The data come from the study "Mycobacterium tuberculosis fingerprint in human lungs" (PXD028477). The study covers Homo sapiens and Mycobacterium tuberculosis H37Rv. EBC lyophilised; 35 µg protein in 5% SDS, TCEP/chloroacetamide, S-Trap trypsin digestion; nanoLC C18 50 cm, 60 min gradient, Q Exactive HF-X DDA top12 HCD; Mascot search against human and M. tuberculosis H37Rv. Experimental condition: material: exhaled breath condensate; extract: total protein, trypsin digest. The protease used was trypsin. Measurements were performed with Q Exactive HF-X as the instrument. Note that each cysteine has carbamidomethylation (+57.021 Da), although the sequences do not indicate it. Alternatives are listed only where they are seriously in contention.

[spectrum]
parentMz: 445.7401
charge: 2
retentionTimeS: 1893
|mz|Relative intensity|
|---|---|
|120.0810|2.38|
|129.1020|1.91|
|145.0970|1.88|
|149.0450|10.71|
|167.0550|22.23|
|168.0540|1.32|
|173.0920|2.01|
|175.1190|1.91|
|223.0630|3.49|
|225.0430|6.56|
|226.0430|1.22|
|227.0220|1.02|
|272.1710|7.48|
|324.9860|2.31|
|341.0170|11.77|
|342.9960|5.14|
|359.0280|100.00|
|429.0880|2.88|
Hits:
- TALFADPR | 90%
Modifications: none
Calculated mass: 889.4658 Da
Explained intensity: 8%
Cleavages seen: 3 of 7
Order taken from the database: T1-A2, L3-D6
Peak labels:
- 120.0810: imm. F
- 145.0970: a2
- 173.0920: b2
- 175.1190: y1
- 272.1710: y2